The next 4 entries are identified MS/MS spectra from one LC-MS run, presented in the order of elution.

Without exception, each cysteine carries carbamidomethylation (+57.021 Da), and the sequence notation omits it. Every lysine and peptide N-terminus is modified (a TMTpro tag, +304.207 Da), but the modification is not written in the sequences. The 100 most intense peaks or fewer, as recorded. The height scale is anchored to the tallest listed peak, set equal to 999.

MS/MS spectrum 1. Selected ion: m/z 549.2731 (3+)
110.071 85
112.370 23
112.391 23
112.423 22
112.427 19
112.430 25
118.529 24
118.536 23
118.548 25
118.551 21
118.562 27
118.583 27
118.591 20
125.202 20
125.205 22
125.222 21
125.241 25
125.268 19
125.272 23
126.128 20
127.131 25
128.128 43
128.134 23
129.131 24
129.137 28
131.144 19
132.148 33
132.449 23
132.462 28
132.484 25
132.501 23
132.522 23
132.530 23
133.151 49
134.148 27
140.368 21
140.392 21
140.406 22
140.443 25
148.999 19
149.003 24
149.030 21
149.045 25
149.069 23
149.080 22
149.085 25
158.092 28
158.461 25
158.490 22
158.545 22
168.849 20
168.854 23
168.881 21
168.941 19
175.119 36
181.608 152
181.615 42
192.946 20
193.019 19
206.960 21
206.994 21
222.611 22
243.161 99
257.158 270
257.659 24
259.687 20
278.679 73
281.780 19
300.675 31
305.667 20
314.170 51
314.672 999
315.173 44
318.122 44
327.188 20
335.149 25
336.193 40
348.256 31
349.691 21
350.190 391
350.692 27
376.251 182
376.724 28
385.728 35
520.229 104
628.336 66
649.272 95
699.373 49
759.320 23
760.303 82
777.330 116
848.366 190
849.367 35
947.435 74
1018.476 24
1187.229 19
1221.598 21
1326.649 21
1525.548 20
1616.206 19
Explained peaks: 175.12 y1+, 335.15 y2+, 520.23 y4+, 649.27 y5+, 777.33 y6+, 848.37 y7+, 947.44 y8+, 1018.48 y9+, 376.25 b1+, 257.16 b2++, 628.34 b3+, 314.67 b3++, 699.37 b4+, 350.19 b4++, 158.09 y1-NH3+, 318.12 y2-NH3+, 759.32 y6-H2O+, 760.30 y6-NH3+, 305.67 b3-H2O++, 348.26 a1+, 110.07 Imm-H, 126.13 reporter ion, 127.13 reporter ion, 128.13 reporter ion, 128.13 reporter ion, 129.13 reporter ion, 129.14 reporter ion, 131.14 reporter ion, 132.15 reporter ion, 133.15 reporter ion, 134.15 reporter ion, 257.66 b2++ iso1, 315.17 b3++ iso1, 350.69 b4++ iso1, 849.37 y7+ iso1
Match: AHDAVAQEGQCR
Estimated probability: 99%
Formula: C60[13C]7H109N21[15N]2O23S | Monoisotopic mass: 1644.7963 Da | Matched intensity: 65% | Backbone bonds with an ion: 10 of 11 | Peptide ends: one end was not made by the enzyme

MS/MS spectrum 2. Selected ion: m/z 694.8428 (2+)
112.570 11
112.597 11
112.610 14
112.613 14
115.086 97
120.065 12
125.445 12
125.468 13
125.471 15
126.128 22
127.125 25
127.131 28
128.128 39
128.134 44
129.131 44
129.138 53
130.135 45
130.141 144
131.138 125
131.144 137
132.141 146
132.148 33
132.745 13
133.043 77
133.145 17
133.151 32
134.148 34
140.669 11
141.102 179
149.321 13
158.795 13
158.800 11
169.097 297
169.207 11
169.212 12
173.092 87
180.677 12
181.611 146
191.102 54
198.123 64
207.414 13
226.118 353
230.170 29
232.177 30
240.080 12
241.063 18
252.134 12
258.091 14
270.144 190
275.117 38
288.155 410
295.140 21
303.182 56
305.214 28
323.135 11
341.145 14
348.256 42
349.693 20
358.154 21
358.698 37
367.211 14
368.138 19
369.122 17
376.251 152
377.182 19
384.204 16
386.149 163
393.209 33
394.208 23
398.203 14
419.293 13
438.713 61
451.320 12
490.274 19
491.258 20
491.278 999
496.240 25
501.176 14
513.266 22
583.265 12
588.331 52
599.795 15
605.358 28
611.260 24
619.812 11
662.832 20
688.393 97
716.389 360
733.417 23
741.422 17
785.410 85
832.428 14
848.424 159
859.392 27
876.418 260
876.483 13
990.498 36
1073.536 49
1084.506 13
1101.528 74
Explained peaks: 120.07 y1+, 191.10 y2+, 288.16 y3+, 513.27 y5+, 376.25 b1+, 491.28 b2+, 588.33 b3+, 716.39 b4+, 876.42 b5+, 1101.53 b7+, 173.09 y2-H2O+, 270.14 y3-H2O+, 398.20 y4-H2O+, 496.24 y5-NH3+, 859.39 b5-NH3+, 1084.51 b7-NH3+, 348.26 a1+, 688.39 a4+, 848.42 a5+, 1073.54 a7+, 141.10 internal PA-CO, 169.10 internal PA, 198.12 internal PQ-CO, 226.12 internal PQ, 258.09 internal CP, 341.15 internal DPQ, 386.15 internal PQC, 394.21 internal PQPA, 501.18 internal DPQC, 611.26 internal PQCPQ, 133.04 Imm-C(cam), 305.21 whole tag, 126.13 reporter ion, 127.13 reporter ion, 127.13 reporter ion, 128.13 reporter ion, 128.13 reporter ion, 129.13 reporter ion, 129.14 reporter ion, 130.14 reporter ion, 130.14 reporter ion, 131.14 reporter ion, 131.14 reporter ion, 132.14 reporter ion, 132.15 reporter ion, 133.15 reporter ion, 133.15 reporter ion, 134.15 reporter ion
Match: ADPQCPQPAT
Estimated probability: 99%
Formula: C52[13C]7H94N14[15N]2O20S | Monoisotopic mass: 1387.6727 Da | Matched intensity: 81% | Backbone bonds with an ion: 8 of 9 | Peptide ends: one end was not made by the enzyme

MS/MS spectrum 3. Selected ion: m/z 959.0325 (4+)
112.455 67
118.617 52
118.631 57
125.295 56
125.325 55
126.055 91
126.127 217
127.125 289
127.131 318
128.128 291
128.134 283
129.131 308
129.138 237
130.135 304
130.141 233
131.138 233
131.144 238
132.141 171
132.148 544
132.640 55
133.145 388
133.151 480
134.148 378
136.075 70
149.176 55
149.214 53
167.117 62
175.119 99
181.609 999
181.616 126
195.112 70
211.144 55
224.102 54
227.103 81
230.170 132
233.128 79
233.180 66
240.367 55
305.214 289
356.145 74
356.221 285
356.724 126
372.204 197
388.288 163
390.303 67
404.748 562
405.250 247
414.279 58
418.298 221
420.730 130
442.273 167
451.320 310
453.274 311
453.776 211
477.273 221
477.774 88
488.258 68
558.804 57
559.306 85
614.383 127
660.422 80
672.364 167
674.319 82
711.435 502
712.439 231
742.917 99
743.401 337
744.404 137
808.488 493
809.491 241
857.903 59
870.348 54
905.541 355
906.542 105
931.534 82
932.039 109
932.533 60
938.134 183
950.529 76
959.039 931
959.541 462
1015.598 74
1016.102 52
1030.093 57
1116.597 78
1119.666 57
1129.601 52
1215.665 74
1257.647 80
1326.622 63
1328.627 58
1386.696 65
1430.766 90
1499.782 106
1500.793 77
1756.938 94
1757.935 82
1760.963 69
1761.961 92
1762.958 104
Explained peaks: 451.32 y1+, 614.38 y2+, 711.44 y3+, 356.22 y3++, 808.49 y4+, 404.75 y4++, 905.54 y5+, 453.27 y5++, 442.27 b1+, 672.36 b3+, 743.40 b4+, 372.20 b4++, 420.73 b5++, 477.27 b6++, 1116.60 b7+, 558.80 b7++, 1215.67 b8+, 931.53 b11++, 414.28 a1+, 167.12 internal PP-CO, 195.11 internal PP, 211.14 internal PL, 227.10 internal PE, 356.15 internal PEE, 136.08 Imm-Y, 305.21 whole tag, 126.13 reporter ion, 127.13 reporter ion, 127.13 reporter ion, 128.13 reporter ion, 128.13 reporter ion, 129.13 reporter ion, 129.14 reporter ion, 130.14 reporter ion, 130.14 reporter ion, 131.14 reporter ion, 131.14 reporter ion, 132.14 reporter ion, 132.15 reporter ion, 133.15 reporter ion, 133.15 reporter ion, 134.15 reporter ion, 356.72 y3++ iso1, 405.25 y4++ iso1, 453.78 y5++ iso1, 477.77 b6++ iso1, 559.31 b7++ iso1, 712.44 y3+ iso1, 744.40 b4+ iso1, 809.49 y4+ iso1, 906.54 y5+ iso1, 932.04 b11++ iso1, 932.53 b11++ iso2
Match: HTEAPLYVVDKPVPEESEGPGSPPPYK picked at isotope +1
Estimated probability: 90%
Formula: C157[13C]21H274N34[15N]6O52 | Monoisotopic mass: 3831.0552 Da | Matched intensity: 66% | Backbone bonds with an ion: 13 of 26

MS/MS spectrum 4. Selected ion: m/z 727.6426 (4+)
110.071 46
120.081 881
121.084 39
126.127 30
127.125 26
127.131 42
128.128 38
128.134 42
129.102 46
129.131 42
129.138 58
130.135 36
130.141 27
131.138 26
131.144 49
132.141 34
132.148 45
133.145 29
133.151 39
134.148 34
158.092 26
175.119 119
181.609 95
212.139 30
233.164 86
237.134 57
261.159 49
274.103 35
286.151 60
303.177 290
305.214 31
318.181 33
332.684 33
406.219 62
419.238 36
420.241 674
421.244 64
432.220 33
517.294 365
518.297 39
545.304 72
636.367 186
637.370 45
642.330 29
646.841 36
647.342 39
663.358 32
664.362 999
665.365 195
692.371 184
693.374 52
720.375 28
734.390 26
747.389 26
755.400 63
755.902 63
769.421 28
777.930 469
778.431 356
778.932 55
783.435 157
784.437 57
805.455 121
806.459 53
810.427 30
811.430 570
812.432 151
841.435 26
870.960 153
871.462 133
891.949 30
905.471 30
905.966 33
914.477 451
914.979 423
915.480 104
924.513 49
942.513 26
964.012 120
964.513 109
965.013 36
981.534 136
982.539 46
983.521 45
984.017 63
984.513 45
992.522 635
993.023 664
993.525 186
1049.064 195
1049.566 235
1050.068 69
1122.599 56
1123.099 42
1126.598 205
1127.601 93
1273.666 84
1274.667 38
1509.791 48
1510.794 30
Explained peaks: 175.12 y1+, 303.18 y2+, 432.22 y3+, 545.30 y4+, 692.37 y5+, 805.46 y6+, 942.51 y7+, 1126.60 y9+, 1273.67 y10+, 777.93 y12++, 870.96 y14++, 914.48 y15++, 964.01 y16++, 992.52 y17++, 1049.06 y18++, 1122.60 y19++, 420.24 b1+, 517.29 b2+, 664.36 b3+, 811.43 b4+, 924.51 b5+, 981.53 b6+, 983.52 b15++, 158.09 y1-NH3+, 286.15 y2-NH3+, 769.42 y12-NH3++, 905.47 y15-H2O++, 984.02 y17-NH3++, 636.37 a3+, 783.44 a4+, 233.16 internal FL-CO, 261.16 internal FL, 274.10 internal SGE, 318.18 internal FLG, 110.07 Imm-H, 120.08 Imm-F, 305.21 whole tag, 126.13 reporter ion, 127.13 reporter ion, 127.13 reporter ion, 128.13 reporter ion, 128.13 reporter ion, 129.13 reporter ion, 129.14 reporter ion, 130.14 reporter ion, 130.14 reporter ion, 131.14 reporter ion, 131.14 reporter ion, 132.14 reporter ion, 132.15 reporter ion, 133.15 reporter ion, 133.15 reporter ion, 134.15 reporter ion, 121.08 Imm-F iso1, 421.24 b1+ iso1, 518.30 b2+ iso1, 637.37 a3+ iso1, 665.37 b3+ iso1, 693.37 y5+ iso1, 778.43 y12++ iso1, 778.93 y12++ iso2, 784.44 a4+ iso1, 806.46 y6+ iso1, 812.43 b4+ iso1, 871.46 y14++ iso1, 905.97 y15-H2O++ iso1, 914.98 y15++ iso1, 915.48 y15++ iso2, 964.51 y16++ iso1, 965.01 y16++ iso2, 982.54 b6+ iso1, 984.51 y17-NH3++ iso1, 993.02 y17++ iso1, 993.53 y17++ iso2, 1049.57 y18++ iso1, 1050.07 y18++ iso2, 1123.10 y19++ iso1, 1127.60 y9+ iso1, 1274.67 y10+ iso1
Match: DPFFLGVSGEPR[Dimethyl]FPSHLFLEQR
Estimated probability: 85%
Not ruled out: another sequence or form, probability 15%
Formula: C131[13C]7H204N32[15N]2O35 | Monoisotopic mass: 2906.5404 Da | Matched intensity: 93% | Backbone bonds with an ion: 18 of 21

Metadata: Sampled organism(s): Homo sapiens. Recorded for this sample: material: Merkel cell carcinoma cells. The digesting enzyme was trypsin. These are HCD spectra acquired on Orbitrap Eclipse.